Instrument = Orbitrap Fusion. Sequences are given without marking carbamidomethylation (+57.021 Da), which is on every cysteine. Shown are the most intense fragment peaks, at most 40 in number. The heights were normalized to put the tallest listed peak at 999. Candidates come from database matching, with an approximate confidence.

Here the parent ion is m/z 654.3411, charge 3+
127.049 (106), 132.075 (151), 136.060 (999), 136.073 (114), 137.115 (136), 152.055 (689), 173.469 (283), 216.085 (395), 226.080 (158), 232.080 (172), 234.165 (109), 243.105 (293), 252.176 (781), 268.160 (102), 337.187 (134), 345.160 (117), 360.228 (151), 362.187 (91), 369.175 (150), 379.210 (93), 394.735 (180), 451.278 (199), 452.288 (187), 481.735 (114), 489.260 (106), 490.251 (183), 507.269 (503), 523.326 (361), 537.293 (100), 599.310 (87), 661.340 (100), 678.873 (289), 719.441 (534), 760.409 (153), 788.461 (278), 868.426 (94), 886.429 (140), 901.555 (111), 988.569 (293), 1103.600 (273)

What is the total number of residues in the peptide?
18 residues.

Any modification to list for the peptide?
Yes. Modification entry: a heavy SILAC label on K3, phosphorylation on S11 and a heavy SILAC label on K18.

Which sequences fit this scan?
NQK[+8.0142]QPGVDSLS[+79.9663]PVASLPK[+8.0142]
Reliability: 0.99

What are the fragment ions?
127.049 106 n/a
132.075 151 n/a
136.060 999 n/a
136.073 114 n/a
137.115 136 y1-18
152.055 689 n/a
173.469 283 n/a
216.085 395 n/a
226.080 158 b2-17
232.080 172 n/a
234.165 109 y2-18
243.105 293 b2
252.176 781 y2
268.160 102 int PVA
337.187 134 n/a
345.160 117 n/a
360.228 151 y7(2+)
362.187 91 b3-17
369.175 150 int PGVD
379.210 93 b3
394.735 180 y8-98(2+)
451.278 199 y9-98(2+)
452.288 187 y4
481.735 114 b9(2+)
489.260 106 b4-18
490.251 183 n/a
507.269 503 b4
523.326 361 y5
537.293 100 n/a
599.310 87 n/a
661.340 100 b6
678.873 289 y14-98(2+)
719.441 534 y7
760.409 153 b7
788.461 278 y8-98
868.426 94 y8-18
886.429 140 y8
901.555 111 y9-98
988.569 293 y10-98
1103.600 273 y11-98

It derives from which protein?
Zinc finger MYM-type protein 2 (ZMYM2, Q9UBW7), residues 295 to 312.

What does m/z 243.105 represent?
The annotation at m/z 243.105 is b2, which stands for the first 2 residues (NQ), charge 1+.

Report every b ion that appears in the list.
b2, b3, b4, b6, b7 and b9.

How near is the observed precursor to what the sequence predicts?
m/z calculated: 654.3407. Resulting error: +0.7 ppm.